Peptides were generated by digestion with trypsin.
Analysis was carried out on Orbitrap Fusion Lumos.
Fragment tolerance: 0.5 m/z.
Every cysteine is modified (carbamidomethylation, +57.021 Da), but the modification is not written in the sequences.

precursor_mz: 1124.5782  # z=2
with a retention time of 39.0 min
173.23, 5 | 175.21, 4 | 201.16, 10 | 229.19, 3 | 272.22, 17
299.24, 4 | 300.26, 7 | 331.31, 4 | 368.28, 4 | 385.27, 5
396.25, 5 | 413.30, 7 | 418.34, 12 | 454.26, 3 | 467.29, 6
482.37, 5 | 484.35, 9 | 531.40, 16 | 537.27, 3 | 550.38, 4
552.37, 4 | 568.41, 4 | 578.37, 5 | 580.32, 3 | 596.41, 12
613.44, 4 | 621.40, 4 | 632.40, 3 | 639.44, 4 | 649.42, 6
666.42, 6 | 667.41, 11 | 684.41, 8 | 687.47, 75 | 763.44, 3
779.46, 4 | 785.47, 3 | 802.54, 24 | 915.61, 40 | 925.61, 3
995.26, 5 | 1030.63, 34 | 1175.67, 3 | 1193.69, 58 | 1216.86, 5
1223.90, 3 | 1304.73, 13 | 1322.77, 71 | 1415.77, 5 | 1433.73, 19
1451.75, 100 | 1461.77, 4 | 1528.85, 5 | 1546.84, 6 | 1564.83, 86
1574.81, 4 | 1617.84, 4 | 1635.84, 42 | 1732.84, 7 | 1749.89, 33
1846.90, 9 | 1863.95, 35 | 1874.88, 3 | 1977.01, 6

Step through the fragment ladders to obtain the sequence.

Taking the precursor at m/z 1124.5782 with its charge of 2+, we get a neutral mass of 2247.142 Da.

With water plus a proton (19.018) as the starting point, the y ladder from the C-terminus reads:
y1 175.21: +156.19 = R
y? 331.31: +156.10 = perhaps R, or G + V (order unknown)
y? 418.34: +87.03 = S
y? 531.40: +113.06 = L/I
y? 687.47: +156.07 = perhaps R, or G + V (order unknown)
y? 802.54: +115.07 = D
y? 915.61: +113.07 = L/I
y? 1030.63: +115.02 = D
y? 1193.69: +163.06 = Y
y? 1322.77: +129.08 = E
y? 1451.75: +128.98 = E
y? 1564.83: +113.08 = L/I
y? 1635.84: +71.01 = A
y? 1749.89: +114.05 = N
y? 1863.95: +114.06 = N
y? 1977.01: +113.06 = L/I
Step from the last y ion to MH+: 271.14 = perhaps D + R (order unknown)

Start at 1.007 (a proton) and follow the b series from the N-terminus:
b2 201.16: +200.15 = perhaps A + E, or L/I + S, or T + V (order unknown)
b3 272.22: +71.06 = A
b4 385.27: +113.05 = L/I
b? 684.41: +299.14 = perhaps L/I + W (order unknown)

These steps get as far as <200.15>ALNNALEEYDLD<156.07>LS<156.10>R, leaving the gaps open. Each L may be isoleucine.

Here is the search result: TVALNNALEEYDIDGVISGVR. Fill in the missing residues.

Gap 200.15 -> TV (200.116)
Gap 156.07 -> GV (156.090)
Gap 156.10 -> GV (156.090)
The peptide's calculated mass is 2247.138 Da.

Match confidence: very strong
Matched peaks:
- a2, 173.23
- y1, 175.21
- b2, 201.16
- b3, 272.22
- y3, 331.31
- b4-NH3, 368.28
- b4, 385.27
- y4, 418.34
- b5-NH3, 482.37
- y5, 531.40
- b6-NH3, 596.41
- b7-H2O, 666.42
- b7-NH3, 667.41
- b7, 684.41
- y7, 687.47
- b8-H2O, 779.46
- y8-NH3, 785.47
- y8, 802.54
- y9, 915.61
- y10, 1030.63
- y11-H2O, 1175.67
- y11, 1193.69
- y12-H2O, 1304.73
- y12, 1322.77
- y13-H2O, 1433.73
- y13, 1451.75
- y14-H2O, 1546.84
- y14, 1564.83
- y15-H2O, 1617.84
- y15, 1635.84
- y16-NH3, 1732.84
- y16, 1749.89
- y17-NH3, 1846.90
- y17, 1863.95
- y18, 1977.01